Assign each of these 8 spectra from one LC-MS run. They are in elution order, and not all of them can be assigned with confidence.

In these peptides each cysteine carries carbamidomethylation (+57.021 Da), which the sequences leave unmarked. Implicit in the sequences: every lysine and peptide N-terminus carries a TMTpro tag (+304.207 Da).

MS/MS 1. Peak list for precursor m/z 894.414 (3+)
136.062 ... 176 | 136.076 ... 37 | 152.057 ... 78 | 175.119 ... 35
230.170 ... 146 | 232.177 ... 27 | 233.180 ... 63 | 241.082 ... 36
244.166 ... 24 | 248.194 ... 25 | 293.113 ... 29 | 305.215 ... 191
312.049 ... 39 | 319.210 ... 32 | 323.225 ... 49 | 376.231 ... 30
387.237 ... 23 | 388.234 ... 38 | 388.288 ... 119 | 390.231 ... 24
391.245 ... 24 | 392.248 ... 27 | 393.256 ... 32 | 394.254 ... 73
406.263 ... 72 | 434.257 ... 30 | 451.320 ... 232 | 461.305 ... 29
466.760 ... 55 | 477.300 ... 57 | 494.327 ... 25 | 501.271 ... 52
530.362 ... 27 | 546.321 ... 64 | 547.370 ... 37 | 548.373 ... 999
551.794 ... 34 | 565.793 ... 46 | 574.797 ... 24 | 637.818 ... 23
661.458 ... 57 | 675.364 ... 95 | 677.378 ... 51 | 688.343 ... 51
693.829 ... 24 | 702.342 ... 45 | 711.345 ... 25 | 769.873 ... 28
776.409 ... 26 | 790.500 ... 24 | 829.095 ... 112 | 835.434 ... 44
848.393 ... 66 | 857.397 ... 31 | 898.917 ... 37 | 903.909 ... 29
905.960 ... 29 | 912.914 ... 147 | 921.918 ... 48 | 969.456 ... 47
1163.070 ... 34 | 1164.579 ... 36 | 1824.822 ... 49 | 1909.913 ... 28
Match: TAS[+79.9663]ETRSEGSEY[+79.9663]EEIPK
How sure: 75%
Other contenders: TAS[+79.9663]ETRSEGS[+79.9663]EYEEIPK (15%); TASET[+79.9663]RSEGSEY[+79.9663]EEIPK (5%)
Organism: Mus musculus
Fragment annotation for the first candidate:
136.062 ... 176 unassigned | 136.076 ... 37 immonium Y | 152.057 ... 78 unassigned | 175.119 ... 35 unassigned
230.170 ... 146 unassigned | 232.177 ... 27 unassigned | 233.180 ... 63 unassigned | 241.082 ... 36 unassigned
244.166 ... 24 unassigned | 248.194 ... 25 unassigned | 293.113 ... 29 unassigned | 305.215 ... 191 whole tag
312.049 ... 39 unassigned | 319.210 ... 32 unassigned | 323.225 ... 49 unassigned | 376.231 ... 30 unassigned
387.237 ... 23 y4-NH3++ | 388.234 ... 38 unassigned | 388.288 ... 119 unassigned | 390.231 ... 24 unassigned
391.245 ... 24 unassigned | 392.248 ... 27 unassigned | 393.256 ... 32 unassigned | 394.254 ... 73 unassigned
406.263 ... 72 b1 | 434.257 ... 30 unassigned | 451.320 ... 232 y1 | 461.305 ... 29 unassigned
466.760 ... 55 b6-H3PO4++ | 477.300 ... 57 b2 | 494.327 ... 25 unassigned | 501.271 ... 52 unassigned
530.362 ... 27 y2-H2O | 546.321 ... 64 b3-H3PO4 | 547.370 ... 37 unassigned | 548.373 ... 999 y2
551.794 ... 34 unassigned | 565.793 ... 46 unassigned | 574.797 ... 24 b8-H3PO4++ | 637.818 ... 23 unassigned
661.458 ... 57 y3 | 675.364 ... 95 b4-H3PO4 | 677.378 ... 51 unassigned | 688.343 ... 51 unassigned
693.829 ... 24 unassigned | 702.342 ... 45 unassigned | 711.345 ... 25 b11-H3PO4++ | 769.873 ... 28 unassigned
776.409 ... 26 b5-H3PO4 | 790.500 ... 24 y4 | 829.095 ... 112 unassigned | 835.434 ... 44 unassigned
848.393 ... 66 unassigned | 857.397 ... 31 unassigned | 898.917 ... 37 unassigned | 903.909 ... 29 unassigned
905.960 ... 29 unassigned | 912.914 ... 147 unassigned | 921.918 ... 48 unassigned | 969.456 ... 47 unassigned
1163.070 ... 34 unassigned | 1164.579 ... 36 unassigned | 1824.822 ... 49 unassigned | 1909.913 ... 28 unassigned

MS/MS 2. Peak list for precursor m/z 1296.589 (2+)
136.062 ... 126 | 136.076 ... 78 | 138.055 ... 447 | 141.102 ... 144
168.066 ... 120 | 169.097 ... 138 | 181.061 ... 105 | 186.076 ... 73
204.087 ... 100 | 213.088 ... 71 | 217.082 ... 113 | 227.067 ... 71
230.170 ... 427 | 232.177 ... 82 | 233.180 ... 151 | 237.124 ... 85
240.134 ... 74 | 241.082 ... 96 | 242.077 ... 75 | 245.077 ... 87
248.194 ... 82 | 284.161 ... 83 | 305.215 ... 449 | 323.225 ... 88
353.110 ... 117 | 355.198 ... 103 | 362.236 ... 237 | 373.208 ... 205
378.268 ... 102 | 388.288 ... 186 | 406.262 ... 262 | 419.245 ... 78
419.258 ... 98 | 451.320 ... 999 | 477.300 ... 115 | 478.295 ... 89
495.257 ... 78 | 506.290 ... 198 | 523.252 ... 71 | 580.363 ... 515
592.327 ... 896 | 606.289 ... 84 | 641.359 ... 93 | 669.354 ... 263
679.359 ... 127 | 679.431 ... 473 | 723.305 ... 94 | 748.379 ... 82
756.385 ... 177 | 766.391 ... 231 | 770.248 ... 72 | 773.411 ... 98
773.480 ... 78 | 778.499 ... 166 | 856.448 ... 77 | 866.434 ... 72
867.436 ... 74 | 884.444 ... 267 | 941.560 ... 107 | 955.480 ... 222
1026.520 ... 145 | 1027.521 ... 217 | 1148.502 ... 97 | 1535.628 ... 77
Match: TADSSS[+79.9663]SEDEEEYVVEK
How sure: 65%
Other contenders: TADSSSS[+79.9663]EDEEEYVVEK (30%)
Organism: Mus musculus
Fragment annotation for the first candidate:
136.062 ... 126 unassigned | 136.076 ... 78 immonium Y | 138.055 ... 447 unassigned | 141.102 ... 144 unassigned
168.066 ... 120 unassigned | 169.097 ... 138 unassigned | 181.061 ... 105 unassigned | 186.076 ... 73 unassigned
204.087 ... 100 unassigned | 213.088 ... 71 unassigned | 217.082 ... 113 unassigned | 227.067 ... 71 unassigned
230.170 ... 427 unassigned | 232.177 ... 82 unassigned | 233.180 ... 151 unassigned | 237.124 ... 85 unassigned
240.134 ... 74 unassigned | 241.082 ... 96 unassigned | 242.077 ... 75 unassigned | 245.077 ... 87 unassigned
248.194 ... 82 unassigned | 284.161 ... 83 unassigned | 305.215 ... 449 whole tag | 323.225 ... 88 unassigned
353.110 ... 117 unassigned | 355.198 ... 103 unassigned | 362.236 ... 237 unassigned | 373.208 ... 205 unassigned
378.268 ... 102 a1 | 388.288 ... 186 unassigned | 406.262 ... 262 b1 | 419.245 ... 78 unassigned
419.258 ... 98 unassigned | 451.320 ... 999 y1 | 477.300 ... 115 b2 | 478.295 ... 89 unassigned
495.257 ... 78 unassigned | 506.290 ... 198 unassigned | 523.252 ... 71 unassigned | 580.363 ... 515 y2
592.327 ... 896 b3 | 606.289 ... 84 unassigned | 641.359 ... 93 unassigned | 669.354 ... 263 unassigned
679.359 ... 127 b4 | 679.431 ... 473 y3 | 723.305 ... 94 unassigned | 748.379 ... 82 b5-H2O
756.385 ... 177 unassigned | 766.391 ... 231 b5 | 770.248 ... 72 unassigned | 773.411 ... 98 unassigned
773.480 ... 78 unassigned | 778.499 ... 166 y4 | 856.448 ... 77 unassigned | 866.434 ... 72 unassigned
867.436 ... 74 unassigned | 884.444 ... 267 unassigned | 941.560 ... 107 y5 | 955.480 ... 222 unassigned
1026.520 ... 145 unassigned | 1027.521 ... 217 unassigned | 1148.502 ... 97 unassigned | 1535.628 ... 77 unassigned

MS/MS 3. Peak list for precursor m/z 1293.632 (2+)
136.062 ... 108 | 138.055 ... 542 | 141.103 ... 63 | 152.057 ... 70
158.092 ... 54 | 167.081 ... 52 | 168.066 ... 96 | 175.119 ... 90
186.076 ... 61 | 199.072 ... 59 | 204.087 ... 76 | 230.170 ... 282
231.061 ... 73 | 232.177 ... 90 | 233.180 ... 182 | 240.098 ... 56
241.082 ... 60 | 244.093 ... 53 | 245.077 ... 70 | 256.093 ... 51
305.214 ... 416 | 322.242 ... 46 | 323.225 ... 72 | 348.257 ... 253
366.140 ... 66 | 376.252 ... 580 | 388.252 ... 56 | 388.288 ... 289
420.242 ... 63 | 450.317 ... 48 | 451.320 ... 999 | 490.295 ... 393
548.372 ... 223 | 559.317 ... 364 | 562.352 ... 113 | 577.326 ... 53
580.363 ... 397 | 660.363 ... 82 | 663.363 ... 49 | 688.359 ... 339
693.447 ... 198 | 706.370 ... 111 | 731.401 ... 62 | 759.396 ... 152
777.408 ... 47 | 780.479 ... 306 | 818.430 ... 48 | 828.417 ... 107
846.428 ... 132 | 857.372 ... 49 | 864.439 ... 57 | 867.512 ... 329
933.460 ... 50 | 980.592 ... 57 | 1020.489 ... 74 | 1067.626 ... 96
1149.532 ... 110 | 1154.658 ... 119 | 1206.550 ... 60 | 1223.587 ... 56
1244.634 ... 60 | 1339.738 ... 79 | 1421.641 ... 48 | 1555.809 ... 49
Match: ANSEASS[+79.9663]SEGQSSLSSLEK
How sure: 75%
Other contenders: ANSEAS[+79.9663]SSEGQSSLSSLEK (10%); ANSEASSS[+79.9663]EGQSSLSSLEK (5%); ANS[+79.9663]EASSSEGQSSLSSLEK (5%)
Organism: Mus musculus
Fragment annotation for the first candidate:
136.062 ... 108 unassigned | 138.055 ... 542 unassigned | 141.103 ... 63 unassigned | 152.057 ... 70 unassigned
158.092 ... 54 unassigned | 167.081 ... 52 unassigned | 168.066 ... 96 unassigned | 175.119 ... 90 unassigned
186.076 ... 61 unassigned | 199.072 ... 59 unassigned | 204.087 ... 76 unassigned | 230.170 ... 282 unassigned
231.061 ... 73 unassigned | 232.177 ... 90 unassigned | 233.180 ... 182 unassigned | 240.098 ... 56 unassigned
241.082 ... 60 unassigned | 244.093 ... 53 unassigned | 245.077 ... 70 unassigned | 256.093 ... 51 unassigned
305.214 ... 416 whole tag | 322.242 ... 46 unassigned | 323.225 ... 72 unassigned | 348.257 ... 253 a1
366.140 ... 66 unassigned | 376.252 ... 580 b1 | 388.252 ... 56 unassigned | 388.288 ... 289 unassigned
420.242 ... 63 unassigned | 450.317 ... 48 unassigned | 451.320 ... 999 y1 | 490.295 ... 393 b2
548.372 ... 223 unassigned | 559.317 ... 364 b3-H2O | 562.352 ... 113 y2-H2O | 577.326 ... 53 b3
580.363 ... 397 y2 | 660.363 ... 82 unassigned | 663.363 ... 49 unassigned | 688.359 ... 339 b4-H2O
693.447 ... 198 y3 | 706.370 ... 111 b4 | 731.401 ... 62 unassigned | 759.396 ... 152 b5-H2O
777.408 ... 47 b5 | 780.479 ... 306 y4 | 818.430 ... 48 unassigned | 828.417 ... 107 unassigned
846.428 ... 132 b6-H2O | 857.372 ... 49 unassigned | 864.439 ... 57 b6 | 867.512 ... 329 y5
933.460 ... 50 b7-H3PO4 | 980.592 ... 57 y6 | 1020.489 ... 74 b8-H3PO4 | 1067.626 ... 96 y7
1149.532 ... 110 b9-H3PO4 | 1154.658 ... 119 y8 | 1206.550 ... 60 b10-H3PO4 | 1223.587 ... 56 unassigned
1244.634 ... 60 precursor-H3PO4++ | 1339.738 ... 79 y10 | 1421.641 ... 48 b12-H3PO4 | 1555.809 ... 49 y12

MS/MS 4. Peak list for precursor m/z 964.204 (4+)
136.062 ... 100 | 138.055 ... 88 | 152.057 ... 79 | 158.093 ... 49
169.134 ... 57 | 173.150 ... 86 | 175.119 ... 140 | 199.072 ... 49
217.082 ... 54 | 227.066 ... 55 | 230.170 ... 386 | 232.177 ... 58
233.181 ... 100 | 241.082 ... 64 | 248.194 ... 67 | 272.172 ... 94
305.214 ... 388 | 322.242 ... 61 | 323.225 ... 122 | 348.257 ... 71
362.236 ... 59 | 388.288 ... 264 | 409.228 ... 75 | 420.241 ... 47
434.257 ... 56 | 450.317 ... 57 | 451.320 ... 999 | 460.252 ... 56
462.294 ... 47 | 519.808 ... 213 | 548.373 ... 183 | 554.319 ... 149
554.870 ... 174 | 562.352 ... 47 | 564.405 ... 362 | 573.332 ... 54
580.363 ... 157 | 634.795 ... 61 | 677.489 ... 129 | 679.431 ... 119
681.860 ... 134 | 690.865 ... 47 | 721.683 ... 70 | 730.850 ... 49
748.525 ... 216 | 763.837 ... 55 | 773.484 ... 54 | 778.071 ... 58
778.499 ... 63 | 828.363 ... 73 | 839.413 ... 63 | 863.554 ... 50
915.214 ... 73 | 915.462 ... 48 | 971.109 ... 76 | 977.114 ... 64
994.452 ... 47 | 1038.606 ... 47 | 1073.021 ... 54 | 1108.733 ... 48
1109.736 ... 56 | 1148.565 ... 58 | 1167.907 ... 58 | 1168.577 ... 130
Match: GKEDS[+79.9663]AS[+79.9663]DAEDESRAESQENSDALLK
How sure: 55%
Other contenders: GKEDS[+79.9663]ASDAEDES[+79.9663]RAESQENSDALLK (15%); GKEDS[+79.9663]ASDAEDESRAES[+79.9663]QENSDALLK (10%); GKEDS[+79.9663]ASDAEDESRAESQENS[+79.9663]DALLK (10%)
Organism: Mus musculus
Fragment annotation for the first candidate:
136.062 ... 100 unassigned | 138.055 ... 88 unassigned | 152.057 ... 79 unassigned | 158.093 ... 49 unassigned
169.134 ... 57 unassigned | 173.150 ... 86 unassigned | 175.119 ... 140 unassigned | 199.072 ... 49 unassigned
217.082 ... 54 unassigned | 227.066 ... 55 unassigned | 230.170 ... 386 unassigned | 232.177 ... 58 unassigned
233.181 ... 100 unassigned | 241.082 ... 64 unassigned | 248.194 ... 67 unassigned | 272.172 ... 94 unassigned
305.214 ... 388 whole tag | 322.242 ... 61 unassigned | 323.225 ... 122 unassigned | 348.257 ... 71 unassigned
362.236 ... 59 b1 | 388.288 ... 264 unassigned | 409.228 ... 75 unassigned | 420.241 ... 47 unassigned
434.257 ... 56 unassigned | 450.317 ... 57 unassigned | 451.320 ... 999 y1 | 460.252 ... 56 unassigned
462.294 ... 47 b3++ | 519.808 ... 213 b4++ | 548.373 ... 183 unassigned | 554.319 ... 149 b5-H3PO4++
554.870 ... 174 unassigned | 562.352 ... 47 unassigned | 564.405 ... 362 y2 | 573.332 ... 54 unassigned
580.363 ... 157 unassigned | 634.795 ... 61 unassigned | 677.489 ... 129 y3 | 679.431 ... 119 unassigned
681.860 ... 134 unassigned | 690.865 ... 47 unassigned | 721.683 ... 70 unassigned | 730.850 ... 49 b8-H3PO4++
748.525 ... 216 y4 | 763.837 ... 55 unassigned | 773.484 ... 54 unassigned | 778.071 ... 58 unassigned
778.499 ... 63 unassigned | 828.363 ... 73 unassigned | 839.413 ... 63 unassigned | 863.554 ... 50 y5
915.214 ... 73 unassigned | 915.462 ... 48 unassigned | 971.109 ... 76 unassigned | 977.114 ... 64 unassigned
994.452 ... 47 unassigned | 1038.606 ... 47 b4 | 1073.021 ... 54 unassigned | 1108.733 ... 48 unassigned
1109.736 ... 56 unassigned | 1148.565 ... 58 y18++ | 1167.907 ... 58 unassigned | 1168.577 ... 130 unassigned

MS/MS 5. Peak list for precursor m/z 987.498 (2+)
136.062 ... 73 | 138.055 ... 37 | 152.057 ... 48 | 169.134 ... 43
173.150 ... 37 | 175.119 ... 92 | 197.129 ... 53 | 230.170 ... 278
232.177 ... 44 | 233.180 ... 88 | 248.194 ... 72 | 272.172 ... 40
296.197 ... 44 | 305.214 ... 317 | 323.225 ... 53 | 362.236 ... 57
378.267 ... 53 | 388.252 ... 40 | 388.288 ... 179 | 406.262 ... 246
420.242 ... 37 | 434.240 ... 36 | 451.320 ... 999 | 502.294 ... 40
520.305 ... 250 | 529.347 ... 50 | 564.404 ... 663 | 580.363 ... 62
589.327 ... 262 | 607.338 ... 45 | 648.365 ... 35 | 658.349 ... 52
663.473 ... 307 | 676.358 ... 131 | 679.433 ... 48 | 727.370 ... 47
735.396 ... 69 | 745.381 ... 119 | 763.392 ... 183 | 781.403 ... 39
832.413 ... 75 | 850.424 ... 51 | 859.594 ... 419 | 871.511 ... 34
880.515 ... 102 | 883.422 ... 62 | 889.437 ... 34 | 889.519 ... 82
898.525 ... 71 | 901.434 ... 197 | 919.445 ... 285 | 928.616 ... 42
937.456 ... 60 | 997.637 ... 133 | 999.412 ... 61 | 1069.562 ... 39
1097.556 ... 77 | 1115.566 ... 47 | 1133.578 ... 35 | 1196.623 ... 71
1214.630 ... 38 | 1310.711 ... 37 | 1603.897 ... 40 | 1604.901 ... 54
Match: TNSSSS[+79.9663]S[+79.9663]PVVLK
How sure: 75%
Other contenders: TNSS[+79.9663]SSS[+79.9663]PVVLK (15%); TNSSS[+79.9663]SS[+79.9663]PVVLK (10%)
Organism: Mus musculus
Fragment annotation for the first candidate:
136.062 ... 73 unassigned | 138.055 ... 37 unassigned | 152.057 ... 48 unassigned | 169.134 ... 43 int PV-CO
173.150 ... 37 unassigned | 175.119 ... 92 unassigned | 197.129 ... 53 int PV | 230.170 ... 278 unassigned
232.177 ... 44 unassigned | 233.180 ... 88 unassigned | 248.194 ... 72 unassigned | 272.172 ... 40 unassigned
296.197 ... 44 int PVV | 305.214 ... 317 whole tag | 323.225 ... 53 unassigned | 362.236 ... 57 unassigned
378.267 ... 53 a1 | 388.252 ... 40 unassigned | 388.288 ... 179 unassigned | 406.262 ... 246 b1
420.242 ... 37 unassigned | 434.240 ... 36 unassigned | 451.320 ... 999 y1 | 502.294 ... 40 b2-H2O
520.305 ... 250 b2 | 529.347 ... 50 unassigned | 564.404 ... 663 y2 | 580.363 ... 62 unassigned
589.327 ... 262 b3-H2O | 607.338 ... 45 b3 | 648.365 ... 35 unassigned | 658.349 ... 52 unassigned
663.473 ... 307 y3 | 676.358 ... 131 b4-H2O | 679.433 ... 48 unassigned | 727.370 ... 47 unassigned
735.396 ... 69 unassigned | 745.381 ... 119 unassigned | 763.392 ... 183 b5-H2O | 781.403 ... 39 b5
832.413 ... 75 unassigned | 850.424 ... 51 b6-H3PO4 | 859.594 ... 419 y5 | 871.511 ... 34 unassigned
880.515 ... 102 unassigned | 883.422 ... 62 unassigned | 889.437 ... 34 unassigned | 889.519 ... 82 unassigned
898.525 ... 71 unassigned | 901.434 ... 197 unassigned | 919.445 ... 285 unassigned | 928.616 ... 42 y6-H3PO4
937.456 ... 60 unassigned | 997.637 ... 133 unassigned | 999.412 ... 61 unassigned | 1069.562 ... 39 unassigned
1097.556 ... 77 unassigned | 1115.566 ... 47 unassigned | 1133.578 ... 35 unassigned | 1196.623 ... 71 unassigned
1214.630 ... 38 unassigned | 1310.711 ... 37 unassigned | 1603.897 ... 40 unassigned | 1604.901 ... 54 unassigned

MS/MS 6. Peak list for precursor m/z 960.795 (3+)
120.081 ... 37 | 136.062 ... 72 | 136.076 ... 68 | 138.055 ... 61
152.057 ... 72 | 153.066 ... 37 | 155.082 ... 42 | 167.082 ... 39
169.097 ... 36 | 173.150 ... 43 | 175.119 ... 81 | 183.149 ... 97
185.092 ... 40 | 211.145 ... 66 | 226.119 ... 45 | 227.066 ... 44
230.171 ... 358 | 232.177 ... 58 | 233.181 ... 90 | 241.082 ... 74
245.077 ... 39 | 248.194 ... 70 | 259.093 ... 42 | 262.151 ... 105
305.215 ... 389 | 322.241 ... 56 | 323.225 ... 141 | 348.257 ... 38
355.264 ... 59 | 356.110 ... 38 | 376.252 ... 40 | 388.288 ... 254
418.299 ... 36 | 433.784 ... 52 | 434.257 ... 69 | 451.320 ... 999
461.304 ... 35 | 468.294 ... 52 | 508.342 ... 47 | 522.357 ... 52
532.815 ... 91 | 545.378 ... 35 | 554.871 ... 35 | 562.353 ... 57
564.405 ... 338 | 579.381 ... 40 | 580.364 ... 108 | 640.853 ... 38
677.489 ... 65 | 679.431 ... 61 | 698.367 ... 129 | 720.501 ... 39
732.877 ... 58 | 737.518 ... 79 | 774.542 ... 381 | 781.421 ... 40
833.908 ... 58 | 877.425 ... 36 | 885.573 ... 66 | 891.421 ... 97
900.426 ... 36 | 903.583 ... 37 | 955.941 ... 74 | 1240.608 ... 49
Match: KES[+79.9663]ESEDSS[+79.9663]DDEPLIK
How sure: 55%
Other contenders: KES[+79.9663]ESEDS[+79.9663]SDDEPLIK (40%)
Organism: Mus musculus
Fragment annotation for the first candidate:
120.081 ... 37 unassigned | 136.062 ... 72 unassigned | 136.076 ... 68 unassigned | 138.055 ... 61 unassigned
152.057 ... 72 unassigned | 153.066 ... 37 unassigned | 155.082 ... 42 unassigned | 167.082 ... 39 unassigned
169.097 ... 36 unassigned | 173.150 ... 43 unassigned | 175.119 ... 81 unassigned | 183.149 ... 97 unassigned
185.092 ... 40 unassigned | 211.145 ... 66 unassigned | 226.119 ... 45 unassigned | 227.066 ... 44 unassigned
230.171 ... 358 unassigned | 232.177 ... 58 unassigned | 233.181 ... 90 unassigned | 241.082 ... 74 unassigned
245.077 ... 39 unassigned | 248.194 ... 70 unassigned | 259.093 ... 42 unassigned | 262.151 ... 105 unassigned
305.215 ... 389 whole tag | 322.241 ... 56 unassigned | 323.225 ... 141 unassigned | 348.257 ... 38 unassigned
355.264 ... 59 unassigned | 356.110 ... 38 unassigned | 376.252 ... 40 unassigned | 388.288 ... 254 unassigned
418.299 ... 36 unassigned | 433.784 ... 52 b2++ | 434.257 ... 69 unassigned | 451.320 ... 999 y1
461.304 ... 35 unassigned | 468.294 ... 52 b3-H3PO4++ | 508.342 ... 47 unassigned | 522.357 ... 52 unassigned
532.815 ... 91 b4-H3PO4++ | 545.378 ... 35 unassigned | 554.871 ... 35 unassigned | 562.353 ... 57 unassigned
564.405 ... 338 y2 | 579.381 ... 40 unassigned | 580.364 ... 108 unassigned | 640.853 ... 38 b6-H3PO4++
677.489 ... 65 y3 | 679.431 ... 61 unassigned | 698.367 ... 129 b7-H3PO4++ | 720.501 ... 39 unassigned
732.877 ... 58 unassigned | 737.518 ... 79 b1 | 774.542 ... 381 y4 | 781.421 ... 40 unassigned
833.908 ... 58 unassigned | 877.425 ... 36 unassigned | 885.573 ... 66 y5-H2O | 891.421 ... 97 unassigned
900.426 ... 36 unassigned | 903.583 ... 37 y5 | 955.941 ... 74 unassigned | 1240.608 ... 49 unassigned

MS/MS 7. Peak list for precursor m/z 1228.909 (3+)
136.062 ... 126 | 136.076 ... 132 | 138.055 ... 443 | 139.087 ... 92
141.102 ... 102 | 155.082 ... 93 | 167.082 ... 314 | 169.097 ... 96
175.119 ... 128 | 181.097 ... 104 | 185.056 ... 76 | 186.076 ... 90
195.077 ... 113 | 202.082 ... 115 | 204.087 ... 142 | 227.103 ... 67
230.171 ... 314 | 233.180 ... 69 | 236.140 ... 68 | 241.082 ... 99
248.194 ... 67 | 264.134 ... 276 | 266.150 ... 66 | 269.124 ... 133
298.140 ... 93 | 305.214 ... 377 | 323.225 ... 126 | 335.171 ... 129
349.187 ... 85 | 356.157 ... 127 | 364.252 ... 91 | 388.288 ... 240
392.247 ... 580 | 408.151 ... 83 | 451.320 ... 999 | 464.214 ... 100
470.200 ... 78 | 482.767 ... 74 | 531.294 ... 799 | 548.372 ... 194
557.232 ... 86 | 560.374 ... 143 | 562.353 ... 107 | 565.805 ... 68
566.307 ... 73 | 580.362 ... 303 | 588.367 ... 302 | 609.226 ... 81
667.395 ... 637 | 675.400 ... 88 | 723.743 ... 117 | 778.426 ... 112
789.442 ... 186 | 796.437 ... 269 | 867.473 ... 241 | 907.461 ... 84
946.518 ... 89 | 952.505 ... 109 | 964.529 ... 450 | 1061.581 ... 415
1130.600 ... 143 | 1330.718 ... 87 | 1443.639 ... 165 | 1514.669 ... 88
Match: SPVSNYSECDAPGNSNSSVSIS[+79.9663]PPAESEK
How sure: 98%
Other contenders: -
Backbone bonds with an ion: 14 of 28; Organism: Mus musculus; Stretches of unproven order: P2-V3, S7-D10, P12-S22
Fragment annotation:
136.062 ... 126 unassigned | 136.076 ... 132 immonium Y | 138.055 ... 443 unassigned | 139.087 ... 92 unassigned
141.102 ... 102 int AP-CO | 155.082 ... 93 int PG | 167.082 ... 314 unassigned | 169.097 ... 96 int AP
175.119 ... 128 unassigned | 181.097 ... 104 unassigned | 185.056 ... 76 unassigned | 186.076 ... 90 unassigned
195.077 ... 113 unassigned | 202.082 ... 115 int SN | 204.087 ... 142 unassigned | 227.103 ... 67 unassigned
230.171 ... 314 unassigned | 233.180 ... 69 unassigned | 236.140 ... 68 unassigned | 241.082 ... 99 unassigned
248.194 ... 67 unassigned | 264.134 ... 276 unassigned | 266.150 ... 66 int PPA | 269.124 ... 133 int PGN
298.140 ... 93 int PAE | 305.214 ... 377 whole tag | 323.225 ... 126 unassigned | 335.171 ... 129 unassigned
349.187 ... 85 unassigned | 356.157 ... 127 int PGNS | 364.252 ... 91 a1 | 388.288 ... 240 unassigned
392.247 ... 580 b1 | 408.151 ... 83 unassigned | 451.320 ... 999 y1 | 464.214 ... 100 int VSNY
470.200 ... 78 int PGNSN | 482.767 ... 74 y6++ | 531.294 ... 799 y7++ | 548.372 ... 194 unassigned
557.232 ... 86 int PGNSNS | 560.374 ... 143 a3 | 562.353 ... 107 y2-H2O | 565.805 ... 68 y8-H3PO4++
566.307 ... 73 y8-H3PO4++ isotope | 580.362 ... 303 y2 | 588.367 ... 302 b3 | 609.226 ... 81 unassigned
667.395 ... 637 y3 | 675.400 ... 88 b4 | 723.743 ... 117 unassigned | 778.426 ... 112 y4-H2O
789.442 ... 186 b5 | 796.437 ... 269 y4 | 867.473 ... 241 y5 | 907.461 ... 84 unassigned
946.518 ... 89 y6-H2O | 952.505 ... 109 b6 | 964.529 ... 450 y6 | 1061.581 ... 415 y7
1130.600 ... 143 y8-H3PO4 | 1330.718 ... 87 y10-H3PO4 | 1443.639 ... 165 b10 | 1514.669 ... 88 b11

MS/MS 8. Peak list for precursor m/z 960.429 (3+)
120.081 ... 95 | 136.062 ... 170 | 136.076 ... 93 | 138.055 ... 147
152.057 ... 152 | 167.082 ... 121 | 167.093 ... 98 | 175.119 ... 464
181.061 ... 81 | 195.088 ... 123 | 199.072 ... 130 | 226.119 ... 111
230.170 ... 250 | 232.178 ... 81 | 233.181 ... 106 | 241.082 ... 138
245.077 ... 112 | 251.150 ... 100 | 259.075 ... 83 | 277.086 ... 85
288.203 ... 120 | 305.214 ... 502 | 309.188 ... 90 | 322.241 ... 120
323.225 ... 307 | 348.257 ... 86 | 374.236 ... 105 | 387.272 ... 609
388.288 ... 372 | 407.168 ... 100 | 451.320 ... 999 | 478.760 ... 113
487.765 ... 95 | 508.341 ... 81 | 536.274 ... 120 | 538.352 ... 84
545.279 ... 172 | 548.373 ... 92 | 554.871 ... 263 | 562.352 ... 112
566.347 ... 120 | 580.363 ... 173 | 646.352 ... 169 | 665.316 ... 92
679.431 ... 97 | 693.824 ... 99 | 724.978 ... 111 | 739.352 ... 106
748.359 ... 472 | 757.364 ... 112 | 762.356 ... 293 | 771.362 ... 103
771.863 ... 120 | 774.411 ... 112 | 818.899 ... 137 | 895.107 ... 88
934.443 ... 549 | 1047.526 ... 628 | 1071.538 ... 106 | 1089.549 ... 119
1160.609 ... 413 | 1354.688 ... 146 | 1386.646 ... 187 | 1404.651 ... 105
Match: S[+79.9663]RS[+79.9663]IEDDEEGHLICQSGDVLR
How sure: 90%
Other contenders: -
Backbone bonds with an ion: 9 of 20; Organism: Mus musculus; Stretches of unproven order: S1-E9, G10-H11, S16-D18
Fragment annotation:
120.081 ... 95 unassigned | 136.062 ... 170 unassigned | 136.076 ... 93 unassigned | 138.055 ... 147 unassigned
152.057 ... 152 unassigned | 167.082 ... 121 unassigned | 167.093 ... 98 unassigned | 175.119 ... 464 y1
181.061 ... 81 unassigned | 195.088 ... 123 unassigned | 199.072 ... 130 unassigned | 226.119 ... 111 unassigned
230.170 ... 250 unassigned | 232.178 ... 81 unassigned | 233.181 ... 106 unassigned | 241.082 ... 138 unassigned
245.077 ... 112 unassigned | 251.150 ... 100 unassigned | 259.075 ... 83 unassigned | 277.086 ... 85 unassigned
288.203 ... 120 y2 | 305.214 ... 502 whole tag | 309.188 ... 90 unassigned | 322.241 ... 120 unassigned
323.225 ... 307 unassigned | 348.257 ... 86 unassigned | 374.236 ... 105 unassigned | 387.272 ... 609 y3
388.288 ... 372 unassigned | 407.168 ... 100 unassigned | 451.320 ... 999 unassigned | 478.760 ... 113 unassigned
487.765 ... 95 unassigned | 508.341 ... 81 unassigned | 536.274 ... 120 unassigned | 538.352 ... 84 unassigned
545.279 ... 172 unassigned | 548.373 ... 92 unassigned | 554.871 ... 263 unassigned | 562.352 ... 112 unassigned
566.347 ... 120 unassigned | 580.363 ... 173 unassigned | 646.352 ... 169 y6 | 665.316 ... 92 unassigned
679.431 ... 97 unassigned | 693.824 ... 99 unassigned | 724.978 ... 111 unassigned | 739.352 ... 106 unassigned
748.359 ... 472 unassigned | 757.364 ... 112 unassigned | 762.356 ... 293 unassigned | 771.362 ... 103 unassigned
771.863 ... 120 unassigned | 774.411 ... 112 y7 | 818.899 ... 137 unassigned | 895.107 ... 88 unassigned
934.443 ... 549 y8 | 1047.526 ... 628 y9 | 1071.538 ... 106 unassigned | 1089.549 ... 119 unassigned
1160.609 ... 413 y10 | 1354.688 ... 146 y12 | 1386.646 ... 187 unassigned | 1404.651 ... 105 unassigned

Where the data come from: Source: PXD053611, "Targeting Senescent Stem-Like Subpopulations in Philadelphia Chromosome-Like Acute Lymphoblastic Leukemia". Sample: Mus musculus. Recorded for this sample: run type: fraction series; material: leukemia cells from xenograft; health: CRLF2-rearranged Ph-like B-cell acute lymphoblastic leukemia; treatment: ruxolitinib in vivo; extract: TiO2 phosphopeptide enrichment; mixed channels: ruxolitinib 0, 3, 7, 28, 56 days in two xenograft models; fraction: 6. Protease: trypsin. Instrument: Q Exactive HF; fragmentation: HCD.